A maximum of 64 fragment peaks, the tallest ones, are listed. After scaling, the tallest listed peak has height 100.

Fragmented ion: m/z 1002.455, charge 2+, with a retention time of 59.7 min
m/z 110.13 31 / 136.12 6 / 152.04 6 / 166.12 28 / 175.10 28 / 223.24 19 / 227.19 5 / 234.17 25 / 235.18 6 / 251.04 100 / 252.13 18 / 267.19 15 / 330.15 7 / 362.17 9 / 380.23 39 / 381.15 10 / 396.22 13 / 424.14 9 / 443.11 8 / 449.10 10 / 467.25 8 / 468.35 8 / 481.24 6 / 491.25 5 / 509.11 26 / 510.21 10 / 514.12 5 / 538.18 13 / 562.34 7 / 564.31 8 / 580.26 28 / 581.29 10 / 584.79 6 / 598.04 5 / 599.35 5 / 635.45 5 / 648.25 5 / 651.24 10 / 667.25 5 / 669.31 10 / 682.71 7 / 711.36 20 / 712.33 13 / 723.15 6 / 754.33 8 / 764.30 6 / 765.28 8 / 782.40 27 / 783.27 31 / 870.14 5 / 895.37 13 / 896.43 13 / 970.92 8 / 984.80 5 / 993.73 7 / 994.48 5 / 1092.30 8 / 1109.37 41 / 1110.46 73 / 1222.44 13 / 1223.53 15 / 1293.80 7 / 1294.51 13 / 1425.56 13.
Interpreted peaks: {"175.10": "y_1 +R", "538.18": "y_4 +YAE", "667.25": "y_5 +E", "1109.37": "y_9", "1222.44": "y_10 +L", "251.04": "b_2 +LH", "380.23": "b_3 +E", "509.11": "b_4 +E", "580.26": "b_5 +A", "711.36": "b_6 +M", "782.40": "b_7 +A", "895.37": "b_8 +L", "669.31": "b_12(2+)", "994.48": "y_8-H2O", "1092.30": "y_9-NH3", "362.17": "b_3-H2O", "491.25": "b_4-H2O", "562.34": "b_5-H2O", "764.30": "b_7-H2O", "223.24": "a_2", "481.24": "a_4", "754.33": "a_7", "110.13": "imm. H", "136.12": "imm. Y", "381.15": "b_3 13C", "510.21": "b_4 13C", "581.29": "b_5 13C"}
Peptide call: LHEEAMALPSEEEYAER [firm]
Calculated monoisotopic mass: 2002.8942 Da
Matched intensity: 54%
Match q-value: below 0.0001
Neutral mass: 2002.895 Da
Stretches of unproven order: L1-H2, P9-E12, Y14-E16

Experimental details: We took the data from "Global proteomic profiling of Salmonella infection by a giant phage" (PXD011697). Material from Salmonella phage SPN3US was analysed. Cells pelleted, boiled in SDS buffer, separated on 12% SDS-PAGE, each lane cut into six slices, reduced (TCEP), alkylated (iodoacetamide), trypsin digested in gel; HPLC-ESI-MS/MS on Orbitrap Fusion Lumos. Sample conditions: material: cells; medium: M9CA medium with glucose. The protein sample was treated with trypsin for digestion. Instrument of acquisition: Orbitrap Fusion Lumos. Fragment tolerance: 0.5 m/z.